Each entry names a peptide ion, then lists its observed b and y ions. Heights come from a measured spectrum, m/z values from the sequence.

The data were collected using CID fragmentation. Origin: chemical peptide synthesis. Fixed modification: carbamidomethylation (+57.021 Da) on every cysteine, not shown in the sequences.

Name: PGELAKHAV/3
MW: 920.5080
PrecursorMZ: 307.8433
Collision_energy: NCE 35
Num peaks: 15
118.09 12 y1
155.08 4 b2
189.12 14 y2
284.12 10 b3
319.70 8 y6++
326.18 10 y3
367.20 33 b7++
384.22 2 y7++
397.21 10 b4
402.72 100 b8++
412.73 71 y8++
454.28 6 y4
468.25 4 b5
525.31 4 y5
596.34 2 b6

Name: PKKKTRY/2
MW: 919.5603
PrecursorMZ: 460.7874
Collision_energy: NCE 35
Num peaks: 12
182.08 2 y1
226.15 37 b2
338.18 4 y2
348.21 11 y5++
354.25 8 b3
370.25 32 b6++
412.26 41 y6++
439.23 39 y3
482.34 2 b4
567.32 54 y4
695.42 100 y5
823.51 4 y6

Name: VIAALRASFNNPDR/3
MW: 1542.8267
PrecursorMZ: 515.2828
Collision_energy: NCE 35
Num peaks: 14
213.16 10 b2
284.20 2 b3
355.23 2 b4
387.20 2 y3
391.75 2 b8++
501.24 3 y4
538.77 3 y9++
579.32 3 b11++
595.31 5 y10++
615.28 2 y5
630.83 8 y11++
666.34 100 y12++
722.89 5 y13++
762.35 2 y6

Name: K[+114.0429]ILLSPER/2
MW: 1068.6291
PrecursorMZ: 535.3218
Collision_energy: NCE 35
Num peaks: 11
175.12 3 y1
356.23 31 b2
401.21 28 y3
469.31 38 b3
488.25 53 y4
582.40 28 b4
601.33 52 y5
669.43 17 b5
714.41 100 y6
827.50 3 y7
895.52 3 b7

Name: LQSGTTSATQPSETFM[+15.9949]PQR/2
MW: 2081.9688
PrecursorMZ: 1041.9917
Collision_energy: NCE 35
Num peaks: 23
400.23 8 y3
487.25 1 b5
547.27 3 y4
588.30 2 b6
694.33 3 y5
746.37 2 b8
795.38 9 y6
847.42 3 b9
921.42 9 y17++
924.42 3 y7
975.47 18 b10
1011.46 3 y8
1108.51 100 y9
1236.57 13 y10
1288.60 2 b13
1337.62 17 y11
1408.65 8 y12
1495.68 7 y13
1536.72 2 b15
1596.73 3 y14
1683.75 5 b16
1841.83 1 y17
1908.86 1 b18

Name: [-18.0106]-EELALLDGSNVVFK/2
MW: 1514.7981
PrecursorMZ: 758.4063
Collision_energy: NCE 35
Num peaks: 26
294.18 19 y2
354.17 20 b3
393.25 17 y3
425.20 50 b4
489.77 2 y9++
492.32 7 y4
538.29 74 b5
546.31 2 y10++
581.83 7 y11++
606.36 13 y5
638.37 9 y12++
651.37 57 b6
693.39 9 y6
702.89 2 y13++
750.41 37 y7
766.40 3 b7
823.42 3 b8
865.44 100 y8
910.45 6 b9
978.53 65 y9
1024.49 1 b10
1091.61 18 y10
1123.56 22 b11
1162.65 2 y11
1222.63 29 b12
1369.70 13 b13

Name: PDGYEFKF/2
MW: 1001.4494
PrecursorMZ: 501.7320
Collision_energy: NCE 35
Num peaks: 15
166.09 25 y1
213.09 50 b2
270.11 5 b3
294.18 30 y2
419.19 15 b7++
433.17 20 b4
441.25 80 y3
453.21 10 y7++
562.21 55 b5
570.29 15 y4
709.28 65 b6
733.36 15 y5
790.38 100 y6
837.38 90 b7
905.40 25 y7

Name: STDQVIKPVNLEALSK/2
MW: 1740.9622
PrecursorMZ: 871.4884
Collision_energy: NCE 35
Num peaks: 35
304.11 1 b3
347.23 3 y3
418.27 7 y4
432.17 6 b4
484.77 2 b9++
485.78 4 y9++
531.24 14 b5
541.80 1 b10++
547.31 4 y5
549.83 2 y10++
598.34 6 b11++
606.37 1 y11++
644.33 10 b6
655.91 2 y12++
660.39 3 y6
662.86 2 b12++
698.38 5 b13++
719.94 22 y13++
754.92 1 b14++
772.42 2 b7
774.44 6 y7
777.45 9 y14++
798.44 2 b15++
827.97 2 y15++
968.54 2 b9
970.56 100 y9
1082.58 3 b10
1098.65 53 y10
1195.67 4 b11
1211.74 46 y11
1310.80 8 y12
1324.71 7 b12
1395.75 6 b13
1508.83 9 b14
1595.86 3 b15

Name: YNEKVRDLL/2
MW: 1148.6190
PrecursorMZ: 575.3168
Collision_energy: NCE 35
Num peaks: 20
245.19 5 y2
278.11 21 b2
360.21 1 y3
372.24 7 y6++
395.71 3 b6++
407.16 14 b3
436.76 10 y7++
453.23 49 b7++
493.79 25 y8++
509.77 100 b8++
516.31 25 y4
535.25 6 b4
615.38 33 y5
634.32 10 b5
743.48 26 y6
790.42 5 b6
872.52 24 y7
905.45 13 b7
986.56 2 y8
1018.53 4 b8